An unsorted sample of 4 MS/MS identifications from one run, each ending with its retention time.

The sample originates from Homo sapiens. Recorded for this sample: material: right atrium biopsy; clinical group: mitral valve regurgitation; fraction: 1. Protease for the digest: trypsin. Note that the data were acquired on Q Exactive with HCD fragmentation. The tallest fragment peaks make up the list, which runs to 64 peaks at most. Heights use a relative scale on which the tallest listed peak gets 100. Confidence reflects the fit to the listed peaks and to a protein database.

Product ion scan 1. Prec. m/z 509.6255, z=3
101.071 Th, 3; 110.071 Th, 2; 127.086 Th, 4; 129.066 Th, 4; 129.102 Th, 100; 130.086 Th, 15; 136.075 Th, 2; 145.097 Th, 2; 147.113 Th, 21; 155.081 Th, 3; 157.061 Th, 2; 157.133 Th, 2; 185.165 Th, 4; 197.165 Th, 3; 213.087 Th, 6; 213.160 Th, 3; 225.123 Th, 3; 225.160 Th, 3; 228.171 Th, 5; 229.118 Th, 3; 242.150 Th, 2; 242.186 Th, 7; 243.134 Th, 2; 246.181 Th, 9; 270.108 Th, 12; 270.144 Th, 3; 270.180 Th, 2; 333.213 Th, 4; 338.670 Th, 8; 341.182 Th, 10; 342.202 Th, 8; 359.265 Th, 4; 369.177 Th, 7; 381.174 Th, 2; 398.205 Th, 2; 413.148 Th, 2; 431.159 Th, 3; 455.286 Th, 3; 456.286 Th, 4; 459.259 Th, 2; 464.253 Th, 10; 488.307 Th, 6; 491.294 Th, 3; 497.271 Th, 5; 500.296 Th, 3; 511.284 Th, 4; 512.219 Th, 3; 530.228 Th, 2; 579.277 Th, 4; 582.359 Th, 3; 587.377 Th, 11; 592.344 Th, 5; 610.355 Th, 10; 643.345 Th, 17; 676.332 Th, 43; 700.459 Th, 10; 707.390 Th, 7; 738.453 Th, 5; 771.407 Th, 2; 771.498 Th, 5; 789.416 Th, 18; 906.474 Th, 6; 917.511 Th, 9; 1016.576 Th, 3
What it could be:
1. LKGPDVKLPDMSVK | 0.99
Matched peaks:
101.071 Th, 3 "unassigned"; 110.071 Th, 2 "unassigned"; 127.086 Th, 4 "int. GP-CO"; 129.066 Th, 4 "unassigned"; 129.102 Th, 100 "y1-H2O"; 130.086 Th, 15 "y1-NH3"; 136.075 Th, 2 "unassigned"; 145.097 Th, 2 "unassigned"; 147.113 Th, 21 "y1"; 155.081 Th, 3 "int. GP"; 157.061 Th, 2 "unassigned"; 157.133 Th, 2 "unassigned"; 185.165 Th, 4 "unassigned"; 197.165 Th, 3 "unassigned"; 213.087 Th, 6 "int. PD"; 213.160 Th, 3 "unassigned"; 225.123 Th, 3 "unassigned"; 225.160 Th, 3 "b2-NH3"; 228.171 Th, 5 "y2-H2O"; 229.118 Th, 3 "unassigned"; 242.150 Th, 2 "unassigned"; 242.186 Th, 7 "b2"; 243.134 Th, 2 "unassigned"; 246.181 Th, 9 "y2"; 270.108 Th, 12 "int. GPD"; 270.144 Th, 3 "unassigned"; 270.180 Th, 2 "unassigned"; 333.213 Th, 4 "y3"; 338.670 Th, 8 "y6^2"; 341.182 Th, 10 "unassigned"; 342.202 Th, 8 "unassigned"; 359.265 Th, 4 "unassigned"; 369.177 Th, 7 "int. GPDV"; 381.174 Th, 2 "unassigned"; 398.205 Th, 2 "int. KGPD"; 413.148 Th, 2 "unassigned"; 431.159 Th, 3 "int. PDMS"; 455.286 Th, 3 "unassigned"; 456.286 Th, 4 "unassigned"; 459.259 Th, 2 "y8^2"; 464.253 Th, 10 "y4"; 488.307 Th, 6 "unassigned"; 491.294 Th, 3 "unassigned"; 497.271 Th, 5 "unassigned"; 500.296 Th, 3 "unassigned"; 511.284 Th, 4 "b5"; 512.219 Th, 3 "unassigned"; 530.228 Th, 2 "int. PDMSV"; 579.277 Th, 4 "y5"; 582.359 Th, 3 "a6"; 587.377 Th, 11 "unassigned"; 592.344 Th, 5 "b6-H2O"; 610.355 Th, 10 "b6"; 643.345 Th, 17 "y12^2"; 676.332 Th, 43 "y6"; 700.459 Th, 10 "unassigned"; 707.390 Th, 7 "y13^2"; 738.453 Th, 5 "b7"; 771.407 Th, 2 "y7-H2O"; 771.498 Th, 5 "unassigned"; 789.416 Th, 18 "y7"; 906.474 Th, 6 "unassigned"; 917.511 Th, 9 "y8"; 1016.576 Th, 3 "y9"
Retention time: 37.8 min

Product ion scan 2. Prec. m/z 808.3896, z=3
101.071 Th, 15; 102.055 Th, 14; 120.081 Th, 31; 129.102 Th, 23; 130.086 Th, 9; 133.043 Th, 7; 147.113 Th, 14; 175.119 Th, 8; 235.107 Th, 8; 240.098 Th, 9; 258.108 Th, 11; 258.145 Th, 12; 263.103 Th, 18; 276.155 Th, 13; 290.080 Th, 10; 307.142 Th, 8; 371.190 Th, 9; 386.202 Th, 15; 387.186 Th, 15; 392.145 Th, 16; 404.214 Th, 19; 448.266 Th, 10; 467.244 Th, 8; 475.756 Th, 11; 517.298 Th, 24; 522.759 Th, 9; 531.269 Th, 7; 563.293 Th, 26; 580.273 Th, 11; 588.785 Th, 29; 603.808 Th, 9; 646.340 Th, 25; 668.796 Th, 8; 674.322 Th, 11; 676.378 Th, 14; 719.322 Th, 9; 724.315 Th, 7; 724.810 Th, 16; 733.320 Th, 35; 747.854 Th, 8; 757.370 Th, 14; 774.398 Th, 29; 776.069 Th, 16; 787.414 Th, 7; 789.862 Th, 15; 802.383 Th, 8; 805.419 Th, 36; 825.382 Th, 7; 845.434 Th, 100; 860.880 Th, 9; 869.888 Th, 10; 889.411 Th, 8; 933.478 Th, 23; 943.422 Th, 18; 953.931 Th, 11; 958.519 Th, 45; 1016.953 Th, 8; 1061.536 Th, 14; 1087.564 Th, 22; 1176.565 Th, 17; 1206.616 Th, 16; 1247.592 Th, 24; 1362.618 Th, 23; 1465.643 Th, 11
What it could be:
1. RYKDLEQQDC(cam)EIAQEIQEK | 0.99
Matched peaks:
101.071 Th, 15 "imm. Q"; 102.055 Th, 14 "imm. E"; 120.081 Th, 31 "unassigned"; 129.102 Th, 23 "y1-H2O"; 130.086 Th, 9 "y1-NH3"; 133.043 Th, 7 "imm. C(cam)"; 147.113 Th, 14 "y1"; 175.119 Th, 8 "unassigned"; 235.107 Th, 8 "unassigned"; 240.098 Th, 9 "int. EQ-H2O"; 258.108 Th, 11 "int. EQ"; 258.145 Th, 12 "y2-H2O"; 263.103 Th, 18 "unassigned"; 276.155 Th, 13 "y2"; 290.080 Th, 10 "int. C(cam)E"; 307.142 Th, 8 "unassigned"; 371.190 Th, 9 "int. LEQ"; 386.202 Th, 15 "y3-H2O"; 387.186 Th, 15 "y3-NH3"; 392.145 Th, 16 "unassigned"; 404.214 Th, 19 "y3"; 448.266 Th, 10 "b3"; 467.244 Th, 8 "b7^2"; 475.756 Th, 11 "unassigned"; 517.298 Th, 24 "y4"; 522.759 Th, 9 "b8-NH3^2"; 531.269 Th, 7 "b8^2"; 563.293 Th, 26 "b4"; 580.273 Th, 11 "b9-NH3^2"; 588.785 Th, 29 "b9^2"; 603.808 Th, 9 "unassigned"; 646.340 Th, 25 "y5"; 668.796 Th, 8 "b10^2"; 674.322 Th, 11 "unassigned"; 676.378 Th, 14 "b5"; 719.322 Th, 9 "unassigned"; 724.315 Th, 7 "b11-H2O^2"; 724.810 Th, 16 "b11-NH3^2"; 733.320 Th, 35 "b11^2"; 747.854 Th, 8 "unassigned"; 757.370 Th, 14 "y6-NH3"; 774.398 Th, 29 "y6"; 776.069 Th, 16 "unassigned"; 787.414 Th, 7 "b6-H2O"; 789.862 Th, 15 "b12^2"; 802.383 Th, 8 "precursor-H2O^3"; 805.419 Th, 36 "b6"; 825.382 Th, 7 "b13^2"; 845.434 Th, 100 "y7"; 860.880 Th, 9 "unassigned"; 869.888 Th, 10 "unassigned"; 889.411 Th, 8 "b14^2"; 933.478 Th, 23 "b7"; 943.422 Th, 18 "unassigned"; 953.931 Th, 11 "b15^2"; 958.519 Th, 45 "y8"; 1016.953 Th, 8 "unassigned"; 1061.536 Th, 14 "b8"; 1087.564 Th, 22 "y9"; 1176.565 Th, 17 "b9"; 1206.616 Th, 16 "unassigned"; 1247.592 Th, 24 "y10"; 1362.618 Th, 23 "y11"; 1465.643 Th, 11 "b11"
Retention time: 36.4 min

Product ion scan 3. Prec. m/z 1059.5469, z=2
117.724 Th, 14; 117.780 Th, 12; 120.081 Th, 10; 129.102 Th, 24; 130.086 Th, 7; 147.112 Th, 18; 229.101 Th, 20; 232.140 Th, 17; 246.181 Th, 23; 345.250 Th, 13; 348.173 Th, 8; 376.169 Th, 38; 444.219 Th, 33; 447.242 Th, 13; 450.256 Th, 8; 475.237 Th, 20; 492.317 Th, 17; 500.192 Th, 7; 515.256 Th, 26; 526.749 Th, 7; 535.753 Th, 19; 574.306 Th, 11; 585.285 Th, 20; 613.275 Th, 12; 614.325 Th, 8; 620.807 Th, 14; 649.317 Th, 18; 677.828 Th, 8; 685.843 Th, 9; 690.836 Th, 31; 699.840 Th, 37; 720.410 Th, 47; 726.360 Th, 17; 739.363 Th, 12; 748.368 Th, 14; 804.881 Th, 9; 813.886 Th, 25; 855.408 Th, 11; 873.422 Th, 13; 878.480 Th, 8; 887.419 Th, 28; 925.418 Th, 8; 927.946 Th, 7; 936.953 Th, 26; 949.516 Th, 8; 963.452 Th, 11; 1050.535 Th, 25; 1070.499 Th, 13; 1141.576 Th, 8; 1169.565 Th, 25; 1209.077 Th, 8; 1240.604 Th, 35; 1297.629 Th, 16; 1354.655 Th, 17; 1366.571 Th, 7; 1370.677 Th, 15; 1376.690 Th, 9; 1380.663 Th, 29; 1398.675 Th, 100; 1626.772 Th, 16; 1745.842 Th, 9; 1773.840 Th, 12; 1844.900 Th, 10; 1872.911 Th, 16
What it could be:
1. RGHVFEESQVAGTPMFVVK | 0.99
Matched peaks:
117.724 Th, 14 "unassigned"; 117.780 Th, 12 "unassigned"; 120.081 Th, 10 "imm. F"; 129.102 Th, 24 "y1-H2O"; 130.086 Th, 7 "y1-NH3"; 147.112 Th, 18 "y1"; 229.101 Th, 20 "int. PM"; 232.140 Th, 17 "unassigned"; 246.181 Th, 23 "y2"; 345.250 Th, 13 "y3"; 348.173 Th, 8 "unassigned"; 376.169 Th, 38 "int. PMF"; 444.219 Th, 33 "unassigned"; 447.242 Th, 13 "unassigned"; 450.256 Th, 8 "b4"; 475.237 Th, 20 "int. PMFV"; 492.317 Th, 17 "y4"; 500.192 Th, 7 "unassigned"; 515.256 Th, 26 "unassigned"; 526.749 Th, 7 "b9-H2O^2"; 535.753 Th, 19 "b9^2"; 574.306 Th, 11 "int. PMFVV"; 585.285 Th, 20 "b10^2"; 613.275 Th, 12 "unassigned"; 614.325 Th, 8 "unassigned"; 620.807 Th, 14 "b11^2"; 649.317 Th, 18 "b12^2"; 677.828 Th, 8 "unassigned"; 685.843 Th, 9 "unassigned"; 690.836 Th, 31 "b13-H2O^2"; 699.840 Th, 37 "b13^2"; 720.410 Th, 47 "y6"; 726.360 Th, 17 "b6"; 739.363 Th, 12 "b14-H2O^2"; 748.368 Th, 14 "b14^2"; 804.881 Th, 9 "b15-H2O^2"; 813.886 Th, 25 "b15^2"; 855.408 Th, 11 "b7"; 873.422 Th, 13 "unassigned"; 878.480 Th, 8 "y8"; 887.419 Th, 28 "b16^2"; 925.418 Th, 8 "b8-NH3"; 927.946 Th, 7 "b17-H2O^2"; 936.953 Th, 26 "b17^2"; 949.516 Th, 8 "y9"; 963.452 Th, 11 "unassigned"; 1050.535 Th, 25 "precursor-H2O^2"; 1070.499 Th, 13 "b9"; 1141.576 Th, 8 "a10"; 1169.565 Th, 25 "b10"; 1209.077 Th, 8 "unassigned"; 1240.604 Th, 35 "b11"; 1297.629 Th, 16 "b12"; 1354.655 Th, 17 "unassigned"; 1366.571 Th, 7 "unassigned"; 1370.677 Th, 15 "a13"; 1376.690 Th, 9 "unassigned"; 1380.663 Th, 29 "b13-H2O"; 1398.675 Th, 100 "b13"; 1626.772 Th, 16 "b15"; 1745.842 Th, 9 "a16"; 1773.840 Th, 12 "b16"; 1844.900 Th, 10 "a17"; 1872.911 Th, 16 "b17"
Retention time: 42.1 min

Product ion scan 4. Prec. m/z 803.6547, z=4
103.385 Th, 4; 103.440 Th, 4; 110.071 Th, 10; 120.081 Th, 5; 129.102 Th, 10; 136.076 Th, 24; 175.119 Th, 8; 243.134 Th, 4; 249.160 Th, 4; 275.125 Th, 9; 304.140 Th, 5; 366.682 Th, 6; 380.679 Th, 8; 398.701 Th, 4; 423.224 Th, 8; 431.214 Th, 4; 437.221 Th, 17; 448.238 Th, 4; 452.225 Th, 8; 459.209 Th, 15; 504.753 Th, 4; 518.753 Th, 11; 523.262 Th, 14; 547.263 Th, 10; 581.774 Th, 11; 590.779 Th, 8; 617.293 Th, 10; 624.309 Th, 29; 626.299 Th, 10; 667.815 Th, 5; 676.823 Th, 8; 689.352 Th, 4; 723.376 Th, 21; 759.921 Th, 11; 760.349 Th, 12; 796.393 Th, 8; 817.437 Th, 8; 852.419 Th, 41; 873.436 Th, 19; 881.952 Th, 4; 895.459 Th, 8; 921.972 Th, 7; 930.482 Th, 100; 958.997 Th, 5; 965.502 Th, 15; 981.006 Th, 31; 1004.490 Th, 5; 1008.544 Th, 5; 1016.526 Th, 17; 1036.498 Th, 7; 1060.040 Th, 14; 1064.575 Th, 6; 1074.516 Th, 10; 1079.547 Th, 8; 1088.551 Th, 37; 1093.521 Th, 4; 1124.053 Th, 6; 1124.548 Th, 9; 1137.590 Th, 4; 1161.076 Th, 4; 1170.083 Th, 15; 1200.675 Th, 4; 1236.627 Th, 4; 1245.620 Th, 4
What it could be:
1. SPHHPGFLYGSATPEDRGLQVIEVTAYNR | 0.99
Matched peaks:
103.385 Th, 4 "unassigned"; 103.440 Th, 4 "unassigned"; 110.071 Th, 10 "imm. H"; 120.081 Th, 5 "imm. F"; 129.102 Th, 10 "unassigned"; 136.076 Th, 24 "imm. Y"; 175.119 Th, 8 "y1"; 243.134 Th, 4 "int. IE"; 249.160 Th, 4 "unassigned"; 275.125 Th, 9 "int. HH"; 304.140 Th, 5 "b3-H2O"; 366.682 Th, 6 "unassigned"; 380.679 Th, 8 "b7^2"; 398.701 Th, 4 "unassigned"; 423.224 Th, 8 "unassigned"; 431.214 Th, 4 "a4"; 437.221 Th, 17 "b8^2"; 448.238 Th, 4 "unassigned"; 452.225 Th, 8 "y3"; 459.209 Th, 15 "b4"; 504.753 Th, 4 "unassigned"; 518.753 Th, 11 "b9^2"; 523.262 Th, 14 "y4"; 547.263 Th, 10 "b10^2"; 581.774 Th, 11 "b11-H2O^2"; 590.779 Th, 8 "b11^2"; 617.293 Th, 10 "b17^3"; 624.309 Th, 29 "y5"; 626.299 Th, 10 "b12^2"; 667.815 Th, 5 "b13-H2O^2"; 676.823 Th, 8 "b13^2"; 689.352 Th, 4 "unassigned"; 723.376 Th, 21 "y6"; 759.921 Th, 11 "y13^2"; 760.349 Th, 12 "b7"; 796.393 Th, 8 "unassigned"; 817.437 Th, 8 "y14^2"; 852.419 Th, 41 "y7"; 873.436 Th, 19 "b8"; 881.952 Th, 4 "y15^2"; 895.459 Th, 8 "unassigned"; 921.972 Th, 7 "y16-NH3^2"; 930.482 Th, 100 "y16^2"; 958.997 Th, 5 "unassigned"; 965.502 Th, 15 "y8"; 981.006 Th, 31 "y17^2"; 1004.490 Th, 5 "unassigned"; 1008.544 Th, 5 "unassigned"; 1016.526 Th, 17 "y18^2"; 1036.498 Th, 7 "b9"; 1060.040 Th, 14 "y19^2"; 1064.575 Th, 6 "y9"; 1074.516 Th, 10 "b20^2"; 1079.547 Th, 8 "y20-H2O^2"; 1088.551 Th, 37 "y20^2"; 1093.521 Th, 4 "b10"; 1124.053 Th, 6 "b21^2"; 1124.548 Th, 9 "b21^2 isotope"; 1137.590 Th, 4 "unassigned"; 1161.076 Th, 4 "y21-H2O^2"; 1170.083 Th, 15 "y21^2"; 1200.675 Th, 4 "unassigned"; 1236.627 Th, 4 "unassigned"; 1245.620 Th, 4 "unassigned"
Retention time: 49.3 min